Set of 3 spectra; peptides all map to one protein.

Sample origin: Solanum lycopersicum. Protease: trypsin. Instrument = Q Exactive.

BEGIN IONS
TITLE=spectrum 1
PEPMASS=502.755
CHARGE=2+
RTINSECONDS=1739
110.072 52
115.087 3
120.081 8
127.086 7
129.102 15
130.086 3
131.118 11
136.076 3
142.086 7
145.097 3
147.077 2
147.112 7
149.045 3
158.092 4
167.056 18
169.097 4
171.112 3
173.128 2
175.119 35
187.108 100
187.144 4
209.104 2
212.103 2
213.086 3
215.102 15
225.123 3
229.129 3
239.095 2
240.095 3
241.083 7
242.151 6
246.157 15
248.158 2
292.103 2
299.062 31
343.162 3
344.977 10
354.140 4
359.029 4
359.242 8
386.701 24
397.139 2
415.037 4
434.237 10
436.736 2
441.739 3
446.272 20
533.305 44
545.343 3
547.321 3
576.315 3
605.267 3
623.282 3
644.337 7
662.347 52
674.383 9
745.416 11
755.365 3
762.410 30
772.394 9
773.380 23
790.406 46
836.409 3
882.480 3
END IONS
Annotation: 175.12 = y1 | 246.16 = y2 | 359.24 = y3 | 446.27 = y4 | 533.31 = y5 | 662.35 = y6 | 790.41 = y7 | 215.10 = b2 | 343.16 = b3 | 158.09 = y1-NH3 | 229.13 = y2-NH3 | 644.34 = y6-H2O | 772.39 = y7-H2O | 773.38 = y7-NH3 | 386.70 = y7-H2O 2+ | 187.11 = a2
Match: DVQESSLAR (prob. 0.99)

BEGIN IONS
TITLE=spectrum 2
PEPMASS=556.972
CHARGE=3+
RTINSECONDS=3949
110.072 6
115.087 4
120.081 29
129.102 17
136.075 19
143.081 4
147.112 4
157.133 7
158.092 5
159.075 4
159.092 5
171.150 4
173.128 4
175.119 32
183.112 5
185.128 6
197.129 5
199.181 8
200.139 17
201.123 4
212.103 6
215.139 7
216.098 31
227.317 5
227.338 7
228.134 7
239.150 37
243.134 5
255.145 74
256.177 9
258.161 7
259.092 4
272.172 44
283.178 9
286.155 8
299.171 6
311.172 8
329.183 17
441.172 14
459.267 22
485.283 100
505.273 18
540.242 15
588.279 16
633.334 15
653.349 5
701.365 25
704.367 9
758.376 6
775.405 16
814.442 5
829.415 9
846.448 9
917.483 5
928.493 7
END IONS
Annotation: 175.12 = y1 | 505.27 = y5 | 633.33 = y6 | 704.37 = y7 | 775.41 = y8 | 846.45 = y9 | 917.48 = y10 | 216.10 = b2 | 329.18 = b3 | 158.09 = y1-NH3 | 258.16 = y2-H2O | 758.38 = y8-NH3 | 829.42 = y9-NH3 | 311.17 = b3-H2O | 212.10 = int(PGG) | 228.13 = int(GVA) | 299.17 = int(GVAA)
Match: TNIIPGGVAAAAQSAATR (prob. 0.99)

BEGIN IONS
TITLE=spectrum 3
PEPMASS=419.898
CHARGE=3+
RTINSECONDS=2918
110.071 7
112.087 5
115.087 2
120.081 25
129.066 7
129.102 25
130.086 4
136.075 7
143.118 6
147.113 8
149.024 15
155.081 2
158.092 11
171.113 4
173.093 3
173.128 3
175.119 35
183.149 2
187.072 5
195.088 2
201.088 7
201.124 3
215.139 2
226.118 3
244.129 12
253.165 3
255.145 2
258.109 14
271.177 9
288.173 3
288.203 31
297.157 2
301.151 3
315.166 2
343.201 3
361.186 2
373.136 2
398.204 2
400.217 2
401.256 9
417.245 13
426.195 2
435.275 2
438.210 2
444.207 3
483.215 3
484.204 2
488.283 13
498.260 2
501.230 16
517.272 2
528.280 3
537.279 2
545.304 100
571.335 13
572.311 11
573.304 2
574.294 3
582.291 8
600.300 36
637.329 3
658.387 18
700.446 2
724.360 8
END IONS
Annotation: 175.12 = y1 | 288.20 = y2 | 417.25 = y3 | 488.28 = y4 | 545.30 = y5 | 658.39 = y6 | 244.13 = b2 | 315.17 = b3 | 444.21 = b4 | 501.23 = b5 | 600.30 = b6 | 158.09 = y1-NH3 | 271.18 = y2-NH3 | 400.22 = y3-NH3 | 528.28 = y5-NH3 | 226.12 = b2-H2O | 297.16 = b3-H2O | 426.20 = b4-H2O | 483.22 = b5-H2O | 484.20 = b5-NH3 | 582.29 = b6-H2O | 129.07 = int(GA) | 143.12 = int(IG-CO) | 171.11 = int(IG) | 173.09 = int(AE-CO) | 187.07 = int(DA) | 201.09 = int(AE) | 258.11 = int(AEG) | 373.14 = int(DAEG) | 112.09 = Imm-R-NH3
Match: KDAEGVIGAELR (prob. 0.99)

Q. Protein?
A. SMP domain-containing protein (LOC101246866, A0A3Q7EMP6).

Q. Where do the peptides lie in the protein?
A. DVQESSLAR (20-28), TNIIPGGVAAAAQSAATR (96-113), KDAEGVIGAELR (146-157).

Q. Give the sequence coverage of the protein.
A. Coverage = 39/200 residues = 20%.